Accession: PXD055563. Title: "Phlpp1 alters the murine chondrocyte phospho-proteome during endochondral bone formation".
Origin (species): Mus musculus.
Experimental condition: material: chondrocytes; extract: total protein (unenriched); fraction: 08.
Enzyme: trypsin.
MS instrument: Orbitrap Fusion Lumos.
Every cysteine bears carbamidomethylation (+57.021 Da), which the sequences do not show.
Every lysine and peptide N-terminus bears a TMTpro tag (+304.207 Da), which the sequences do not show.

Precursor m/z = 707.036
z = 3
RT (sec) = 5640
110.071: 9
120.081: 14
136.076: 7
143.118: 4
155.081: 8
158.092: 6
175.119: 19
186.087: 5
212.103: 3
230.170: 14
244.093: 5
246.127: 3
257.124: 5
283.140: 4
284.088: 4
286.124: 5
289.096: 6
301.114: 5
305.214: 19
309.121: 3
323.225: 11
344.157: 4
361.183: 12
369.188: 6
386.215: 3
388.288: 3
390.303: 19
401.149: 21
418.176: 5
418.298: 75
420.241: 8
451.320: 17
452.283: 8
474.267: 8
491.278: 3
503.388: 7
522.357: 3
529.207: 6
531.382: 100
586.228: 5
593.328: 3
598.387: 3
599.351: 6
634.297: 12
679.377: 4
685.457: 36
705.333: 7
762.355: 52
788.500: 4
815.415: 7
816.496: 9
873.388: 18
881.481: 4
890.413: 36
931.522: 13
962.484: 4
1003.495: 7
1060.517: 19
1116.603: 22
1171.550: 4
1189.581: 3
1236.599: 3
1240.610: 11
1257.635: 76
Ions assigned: 175.119 y1, 361.183 y3, 474.267 y4, 634.297 y5, 705.333 y6, 762.355 y7, 890.413 y8, 1003.495 y9, 1060.517 y10, 418.298 b1, 531.382 b2, 685.457 b4, 816.496 b5, 931.522 b6, 1116.603 b8, 158.092 y1-NH3, 344.157 y3-NH3, 873.388 y8-NH3, 1171.550 y11-NH3, 390.303 a1, 503.388 a2, 788.500 a5, 155.081 int(PG), 186.087 int(QG), 244.093 int(DQ), 257.124 int(QGA), 286.124 int(PGM), 289.096 int(GAC), 301.114 int(DQG), 401.149 int(PGMD), 529.207 int(PGMDQ), 586.228 int(PGMDQG), 305.214 tag ion
Peptide call: IIPGMDQGLQGACIGER - 0.99
Monoisotopic mass: 2118.0886 Da
Intensity explained: 69%
Bond coverage: 14 of 16
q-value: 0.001
Taxon: Mus musculus
Observed mass: 2118.086 Da
Termini: one end was not made by the enzyme